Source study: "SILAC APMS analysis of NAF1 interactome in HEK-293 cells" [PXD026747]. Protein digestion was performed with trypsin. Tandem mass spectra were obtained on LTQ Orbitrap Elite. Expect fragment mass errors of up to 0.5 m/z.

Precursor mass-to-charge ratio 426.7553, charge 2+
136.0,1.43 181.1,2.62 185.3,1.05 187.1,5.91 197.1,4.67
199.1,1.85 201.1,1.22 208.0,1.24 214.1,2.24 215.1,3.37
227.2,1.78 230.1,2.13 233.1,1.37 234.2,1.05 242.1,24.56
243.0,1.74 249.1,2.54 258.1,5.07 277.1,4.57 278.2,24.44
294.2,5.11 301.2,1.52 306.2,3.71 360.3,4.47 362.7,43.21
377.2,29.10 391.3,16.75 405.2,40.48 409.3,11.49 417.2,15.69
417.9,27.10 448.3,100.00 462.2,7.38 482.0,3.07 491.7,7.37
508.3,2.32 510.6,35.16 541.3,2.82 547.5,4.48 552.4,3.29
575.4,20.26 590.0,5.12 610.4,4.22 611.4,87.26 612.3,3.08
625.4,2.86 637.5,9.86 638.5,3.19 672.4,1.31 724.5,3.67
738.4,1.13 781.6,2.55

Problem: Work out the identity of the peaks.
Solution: y1 (181.1); y2 (278.2); y3 (391.3); y4 (448.3); y5 (611.4); y5++ (306.2); y6 (724.5); y6++ (362.7); b3 (242.1); b4 (405.2); b5 (462.2); b6 (575.4); a3 (214.1); a4 (377.2); p-H2O++ (417.9); y5 M+1 (612.3)

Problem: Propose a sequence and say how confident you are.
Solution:
- AGLYGLPR(+6.02) (very strong)

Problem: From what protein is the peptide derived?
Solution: Fatty acid synthase (FASN, P49327), residues 42 to 49.

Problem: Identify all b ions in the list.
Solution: b3, b4, b5 and b6.

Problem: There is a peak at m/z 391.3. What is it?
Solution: mz=391.3; ion=y3; description=the last 3 residues (LPR), charge 1+